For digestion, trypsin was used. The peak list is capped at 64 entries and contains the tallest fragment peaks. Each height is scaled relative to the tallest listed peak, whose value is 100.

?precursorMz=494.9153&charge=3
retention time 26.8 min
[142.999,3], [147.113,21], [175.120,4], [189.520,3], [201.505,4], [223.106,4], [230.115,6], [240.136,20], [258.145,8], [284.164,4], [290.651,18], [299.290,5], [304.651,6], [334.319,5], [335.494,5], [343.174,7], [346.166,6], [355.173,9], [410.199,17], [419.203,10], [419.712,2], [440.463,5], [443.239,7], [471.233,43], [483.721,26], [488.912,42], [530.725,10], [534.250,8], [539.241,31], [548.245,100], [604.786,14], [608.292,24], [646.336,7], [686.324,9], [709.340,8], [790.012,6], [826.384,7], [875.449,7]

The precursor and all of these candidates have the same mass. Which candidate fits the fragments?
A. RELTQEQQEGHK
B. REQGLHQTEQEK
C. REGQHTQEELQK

Candidate C, REGQHTQEELQK.

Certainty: very high, 99%
Fragment annotation: 147.11 y(1) | 646.34 y(5) | 875.45 y(7) | 343.17 b(3) | 471.23 b(4) | 608.29 b(5) | 304.65 b(5)^2 | 709.34 b(6) | 355.17 b(6)^2 | 419.20 b(7)^2 | 483.72 b(8)^2 | 548.25 b(9)^2 | 604.79 b(10)^2 | 258.15 y(2)-NH3 | 346.17 b(6)-H2O^2 | 410.20 b(7)-H2O^2 | 539.24 b(9)-H2O^2 | 443.24 a(4) | 488.91 precursor-H2O^3 | 230.12 int TQ